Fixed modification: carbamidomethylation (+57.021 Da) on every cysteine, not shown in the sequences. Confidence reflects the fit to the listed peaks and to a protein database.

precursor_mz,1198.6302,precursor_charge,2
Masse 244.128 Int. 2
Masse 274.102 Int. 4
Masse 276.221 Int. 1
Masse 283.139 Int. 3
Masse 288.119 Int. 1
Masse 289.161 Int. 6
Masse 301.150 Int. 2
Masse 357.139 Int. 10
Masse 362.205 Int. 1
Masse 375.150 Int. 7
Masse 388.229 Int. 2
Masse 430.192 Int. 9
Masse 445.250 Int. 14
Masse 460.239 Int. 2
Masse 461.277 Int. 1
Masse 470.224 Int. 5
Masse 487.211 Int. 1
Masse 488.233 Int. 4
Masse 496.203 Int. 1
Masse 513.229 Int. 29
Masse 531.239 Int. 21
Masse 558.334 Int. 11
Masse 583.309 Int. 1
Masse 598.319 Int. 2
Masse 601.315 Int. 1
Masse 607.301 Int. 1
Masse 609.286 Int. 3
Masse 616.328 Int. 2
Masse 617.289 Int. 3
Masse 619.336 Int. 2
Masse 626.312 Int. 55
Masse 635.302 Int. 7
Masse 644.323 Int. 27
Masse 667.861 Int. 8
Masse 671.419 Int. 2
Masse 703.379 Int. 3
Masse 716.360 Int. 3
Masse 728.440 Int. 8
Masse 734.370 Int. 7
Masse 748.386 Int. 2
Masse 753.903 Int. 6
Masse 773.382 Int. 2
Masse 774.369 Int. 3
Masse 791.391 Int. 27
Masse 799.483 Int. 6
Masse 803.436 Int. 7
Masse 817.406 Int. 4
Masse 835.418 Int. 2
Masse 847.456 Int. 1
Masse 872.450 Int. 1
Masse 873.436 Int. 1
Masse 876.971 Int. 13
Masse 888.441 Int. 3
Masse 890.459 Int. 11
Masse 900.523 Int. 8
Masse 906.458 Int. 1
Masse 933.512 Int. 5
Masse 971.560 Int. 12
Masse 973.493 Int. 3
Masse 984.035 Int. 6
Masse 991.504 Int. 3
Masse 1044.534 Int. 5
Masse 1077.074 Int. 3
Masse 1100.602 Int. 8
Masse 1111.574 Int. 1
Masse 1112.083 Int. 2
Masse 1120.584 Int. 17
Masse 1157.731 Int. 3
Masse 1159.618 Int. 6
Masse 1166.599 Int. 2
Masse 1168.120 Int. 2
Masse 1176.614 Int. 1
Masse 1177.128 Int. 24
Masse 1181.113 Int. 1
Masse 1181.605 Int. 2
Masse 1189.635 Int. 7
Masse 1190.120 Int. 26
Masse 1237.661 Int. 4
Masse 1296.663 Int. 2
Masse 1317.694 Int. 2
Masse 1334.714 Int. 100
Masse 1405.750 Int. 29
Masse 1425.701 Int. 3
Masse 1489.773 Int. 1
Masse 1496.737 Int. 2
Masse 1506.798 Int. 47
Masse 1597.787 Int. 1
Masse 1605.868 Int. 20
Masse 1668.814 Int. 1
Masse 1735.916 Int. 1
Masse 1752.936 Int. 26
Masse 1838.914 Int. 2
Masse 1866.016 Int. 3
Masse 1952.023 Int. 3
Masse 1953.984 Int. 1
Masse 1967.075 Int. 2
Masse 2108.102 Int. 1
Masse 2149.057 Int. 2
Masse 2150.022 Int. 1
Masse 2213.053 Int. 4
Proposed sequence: (+43.01)-ISGETIFVTAPHEATAGIIGVNR - firm, 99%
Modified residues: carbamylation on the N-terminus
Formula: C105H170N30O34
Calculated mass: 2395.2496 Da
Mass error: -1.6 ppm
Organism: Homo sapiens
Observed mass: 2395.246 Da
Peaks accounted for: b2 at 244.128; int SGE at 274.102; b3-H2O at 283.139; int GET at 288.119; y2 at 289.161; b3 at 301.150; int TIF at 362.205; int SGET at 375.150; y3 at 388.229; b4 at 430.192; y4 at 445.250; int TIFV at 461.277; b5-H2O at 513.229; b5 at 531.239; y5 at 558.334; a6 at 616.328; y12(2+) at 619.336; b6-H2O at 626.312; b6 at 644.323; y13(2+) at 667.861; y6 at 671.419; y14(2+) at 703.379; y7 at 728.440; y15(2+) at 753.903; b7-H2O at 773.382; b7 at 791.391; y8 at 799.483; y16(2+) at 803.436; b8-H2O at 872.450; y17(2+) at 876.971; b8 at 890.459; y9 at 900.523; y18(2+) at 933.512; y10 at 971.560; b9-H2O at 973.493; y19(2+) at 984.035; b9 at 991.504; b10-H2O at 1044.534; y21(2+) at 1077.074; y11 at 1100.602; b22(2+) at 1111.574; b22(2+)+i at 1112.083; y22(2+) at 1120.584; parent-NH3(2+) at 1190.120; y12 at 1237.661; b12 at 1296.663; y13-NH3 at 1317.694; y13 at 1334.714; y14 at 1405.750; b13 at 1425.701; y15-NH3 at 1489.773; b14 at 1496.737; y15 at 1506.798; b15 at 1597.787; y16 at 1605.868; b16 at 1668.814; y17-NH3 at 1735.916; y17 at 1752.936; b18 at 1838.914; y18 at 1866.016; b19 at 1952.023; y19 at 1967.075; b21 at 2108.102

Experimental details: Organism: Homo sapiens. Digestion of the proteins employed trypsin. Fragmentation technique: HCD.